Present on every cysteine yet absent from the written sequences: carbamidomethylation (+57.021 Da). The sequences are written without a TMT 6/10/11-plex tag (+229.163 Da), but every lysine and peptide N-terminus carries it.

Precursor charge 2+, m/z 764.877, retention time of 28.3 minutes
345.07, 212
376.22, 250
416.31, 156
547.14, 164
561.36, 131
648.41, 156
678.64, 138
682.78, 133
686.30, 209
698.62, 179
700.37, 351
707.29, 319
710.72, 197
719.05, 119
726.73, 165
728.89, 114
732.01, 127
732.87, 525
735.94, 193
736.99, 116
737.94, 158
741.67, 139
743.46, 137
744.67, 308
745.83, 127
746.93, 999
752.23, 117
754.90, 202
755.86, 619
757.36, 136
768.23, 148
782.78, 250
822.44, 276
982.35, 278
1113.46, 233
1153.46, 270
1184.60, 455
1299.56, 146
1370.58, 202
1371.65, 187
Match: DAMCSSSANK
Estimated probability: 0.99
Calculated monoisotopic mass: 1527.7427 Da
Matched intensity: 38%
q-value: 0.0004
Measured neutral mass: 1527.739 Da
Stretches of unproven order: A8-N9
Peak identities:
  345.07 b1
  376.22 y1
  416.31 b2
  547.14 b3
  561.36 y3
  648.41 y4
  707.29 b4
  755.86 prec-H2O^2+
  822.44 y6
  982.35 y7
  1113.46 y8
  1153.46 b9
  1184.60 y9

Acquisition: The sample was obtained from Homo sapiens. Sample details: fraction: 17. The proteins were cleaved with trypsin. MS instrument: Orbitrap Fusion Lumos | fragmentation: CID. Expect fragment mass errors of up to 0.5 m/z.